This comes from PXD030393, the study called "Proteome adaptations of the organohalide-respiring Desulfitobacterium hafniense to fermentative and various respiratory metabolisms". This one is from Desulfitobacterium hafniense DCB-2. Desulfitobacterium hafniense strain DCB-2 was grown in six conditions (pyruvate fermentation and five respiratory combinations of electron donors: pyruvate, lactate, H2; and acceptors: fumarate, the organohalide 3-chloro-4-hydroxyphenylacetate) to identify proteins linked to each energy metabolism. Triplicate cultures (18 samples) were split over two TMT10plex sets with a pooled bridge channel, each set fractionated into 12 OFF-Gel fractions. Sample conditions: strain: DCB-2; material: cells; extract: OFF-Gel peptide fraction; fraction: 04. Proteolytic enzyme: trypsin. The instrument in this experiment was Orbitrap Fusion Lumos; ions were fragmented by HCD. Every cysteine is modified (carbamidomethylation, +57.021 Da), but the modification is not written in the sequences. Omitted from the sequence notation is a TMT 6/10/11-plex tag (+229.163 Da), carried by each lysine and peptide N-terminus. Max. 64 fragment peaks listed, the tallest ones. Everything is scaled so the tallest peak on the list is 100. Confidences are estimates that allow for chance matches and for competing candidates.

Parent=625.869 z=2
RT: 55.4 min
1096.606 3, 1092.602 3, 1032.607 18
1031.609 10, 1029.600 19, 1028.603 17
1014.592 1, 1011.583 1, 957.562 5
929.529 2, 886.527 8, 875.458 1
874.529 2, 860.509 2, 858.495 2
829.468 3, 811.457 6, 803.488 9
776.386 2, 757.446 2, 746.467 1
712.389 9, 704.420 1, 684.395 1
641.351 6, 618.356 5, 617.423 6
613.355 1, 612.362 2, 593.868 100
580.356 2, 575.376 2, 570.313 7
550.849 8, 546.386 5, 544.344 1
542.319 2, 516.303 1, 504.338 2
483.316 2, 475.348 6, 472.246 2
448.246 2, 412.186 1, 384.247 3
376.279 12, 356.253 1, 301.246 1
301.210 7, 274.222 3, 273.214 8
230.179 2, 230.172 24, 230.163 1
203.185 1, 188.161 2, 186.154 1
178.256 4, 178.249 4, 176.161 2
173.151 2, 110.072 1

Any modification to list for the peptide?
Yes, it has oxidation on M2.

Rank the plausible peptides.
AM[Oxidation]GEAAVK
Chance of being right: 0.99
Other candidates: -

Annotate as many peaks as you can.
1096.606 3 unassigned, 1092.602 3 unassigned, 1032.607 18 unassigned
1031.609 10 unassigned, 1029.600 19 unassigned, 1028.603 17 unassigned
1014.592 1 unassigned, 1011.583 1 unassigned, 957.562 5 unassigned
929.529 2 unassigned, 886.527 8 y7-CH4SO, 875.458 1 b7
874.529 2 unassigned, 860.509 2 unassigned, 858.495 2 unassigned
829.468 3 unassigned, 811.457 6 b7-CH4SO, 803.488 9 y6
776.386 2 b6, 757.446 2 unassigned, 746.467 1 y5
712.389 9 b6-CH4SO, 704.420 1 unassigned, 684.395 1 unassigned
641.351 6 b5-CH4SO, 618.356 5 unassigned, 617.423 6 y4
613.355 1 unassigned, 612.362 2 unassigned, 593.868 100 precursor-CH4SO++
580.356 2 unassigned, 575.376 2 unassigned, 570.313 7 b4-CH4SO
550.849 8 unassigned, 546.386 5 y3, 544.344 1 unassigned
542.319 2 unassigned, 516.303 1 unassigned, 504.338 2 unassigned
483.316 2 unassigned, 475.348 6 y2, 472.246 2 unassigned
448.246 2 b2, 412.186 1 unassigned, 384.247 3 b2-CH4SO
376.279 12 y1, 356.253 1 unassigned, 301.246 1 unassigned
301.210 7 b1, 274.222 3 unassigned, 273.214 8 a1
230.179 2 unassigned, 230.172 24 cleaved tag, 230.163 1 unassigned
203.185 1 unassigned, 188.161 2 unassigned, 186.154 1 unassigned
178.256 4 unassigned, 178.249 4 unassigned, 176.161 2 unassigned
173.151 2 unassigned, 110.072 1 unassigned

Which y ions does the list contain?
y1, y2, y3, y4, y5 and y6.

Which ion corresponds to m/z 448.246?
Peak at m/z 448.246, assigned b2: the first 2 residues (AM), charge 1+.

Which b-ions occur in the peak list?
b1, b2, b6 and b7.